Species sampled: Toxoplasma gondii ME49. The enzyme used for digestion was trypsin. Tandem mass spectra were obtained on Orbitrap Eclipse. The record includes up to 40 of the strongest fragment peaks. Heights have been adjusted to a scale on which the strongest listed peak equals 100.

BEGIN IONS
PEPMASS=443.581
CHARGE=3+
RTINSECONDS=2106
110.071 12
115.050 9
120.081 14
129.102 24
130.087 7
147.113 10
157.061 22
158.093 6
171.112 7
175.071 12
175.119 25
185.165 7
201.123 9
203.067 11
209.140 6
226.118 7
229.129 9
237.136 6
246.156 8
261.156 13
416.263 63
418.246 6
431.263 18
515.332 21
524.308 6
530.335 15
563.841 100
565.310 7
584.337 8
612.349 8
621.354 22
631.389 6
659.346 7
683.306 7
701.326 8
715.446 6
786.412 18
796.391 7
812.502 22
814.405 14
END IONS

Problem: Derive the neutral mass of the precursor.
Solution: It comes to 1327.721 Da, via (m/z − 1.00728) × 3.

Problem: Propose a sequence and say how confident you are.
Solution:
* SDGTRPSLVGIAR [secure, 99%]

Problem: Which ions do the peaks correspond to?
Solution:
mz,ion
175.119,y(1)+
246.156,y(2)+
416.263,y(4)+
515.332,y(5)+
715.446,y(7)+
812.502,y(8)+
563.841,y(11)++
621.354,y(12)++
203.067,b(2)+
701.326,b(7)+
814.405,b(8)+
158.093,y(1)-NH3+
229.129,y(2)-NH3+
612.349,y(12)-H2O++
683.306,b(7)-H2O+
796.391,b(8)-H2O+
175.071,a(2)+
786.412,a(8)+
171.112,int GI
201.123,int SL

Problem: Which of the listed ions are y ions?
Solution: y1, y2, y4, y5, y7, y8, y11 and y12.

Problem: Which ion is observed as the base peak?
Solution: The peak at m/z 563.841 belongs to y(11)++, i.e. the last 11 residues (GTRPSLVGIAR), charge 2+.

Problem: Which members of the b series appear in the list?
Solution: b2, b7 and b8.